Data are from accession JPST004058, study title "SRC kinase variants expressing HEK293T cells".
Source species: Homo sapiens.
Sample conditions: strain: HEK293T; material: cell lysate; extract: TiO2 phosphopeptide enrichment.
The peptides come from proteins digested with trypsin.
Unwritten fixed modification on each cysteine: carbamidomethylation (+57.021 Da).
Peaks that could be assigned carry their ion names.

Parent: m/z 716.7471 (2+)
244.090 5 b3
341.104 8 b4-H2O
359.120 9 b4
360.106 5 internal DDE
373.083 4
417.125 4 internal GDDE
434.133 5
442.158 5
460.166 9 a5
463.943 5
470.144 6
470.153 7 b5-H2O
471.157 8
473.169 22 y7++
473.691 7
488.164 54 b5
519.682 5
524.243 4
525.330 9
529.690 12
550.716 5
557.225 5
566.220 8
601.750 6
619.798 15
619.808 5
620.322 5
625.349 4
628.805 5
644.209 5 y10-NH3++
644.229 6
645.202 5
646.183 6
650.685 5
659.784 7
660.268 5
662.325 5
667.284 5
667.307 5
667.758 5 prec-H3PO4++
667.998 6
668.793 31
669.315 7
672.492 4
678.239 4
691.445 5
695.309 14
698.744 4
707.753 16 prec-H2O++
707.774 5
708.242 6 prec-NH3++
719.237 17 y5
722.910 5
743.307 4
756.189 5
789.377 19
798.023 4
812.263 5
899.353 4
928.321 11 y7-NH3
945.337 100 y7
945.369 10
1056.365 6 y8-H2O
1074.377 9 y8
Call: AGDDEPEY[Phospho]EDGR
Conf.: good
Formula: C54H78N15O29P; Calculated mass: 1431.4827 Da; Mass error: -2.2 ppm; Matched intensity: 49%; Bond coverage: 4 of 11; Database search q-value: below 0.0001; Residues whose order the peaks leave open: A1-D3, P6-E7, Y8-R12